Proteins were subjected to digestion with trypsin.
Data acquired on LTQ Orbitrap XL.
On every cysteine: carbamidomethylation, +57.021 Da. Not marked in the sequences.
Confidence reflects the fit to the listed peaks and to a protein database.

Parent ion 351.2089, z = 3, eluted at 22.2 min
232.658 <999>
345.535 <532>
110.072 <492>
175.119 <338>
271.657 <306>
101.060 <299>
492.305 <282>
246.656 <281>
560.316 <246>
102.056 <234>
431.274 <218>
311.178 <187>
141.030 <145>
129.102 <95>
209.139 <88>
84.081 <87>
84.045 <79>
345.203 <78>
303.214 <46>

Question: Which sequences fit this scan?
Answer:
#1 VRVHEQKR | 99%

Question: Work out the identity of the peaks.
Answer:
84.045: Imm-E-H2O
84.081: Imm-K-NH3
102.056: Imm-E
110.072: Imm-H
175.119: y1+
246.656: b4++
271.657: y4-H2O++
303.214: y2+
311.178: b5++
345.203: parent-H2O+++
345.535: parent-NH3+++
431.274: y3+
492.305: b4+
560.316: y4+

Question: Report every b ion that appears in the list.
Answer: b4 and b5.

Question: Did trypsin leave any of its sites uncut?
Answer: The count is 2, after R2 and K7.

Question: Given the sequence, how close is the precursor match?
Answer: Theoretical m/z 351.2088; mass error +0.2 ppm.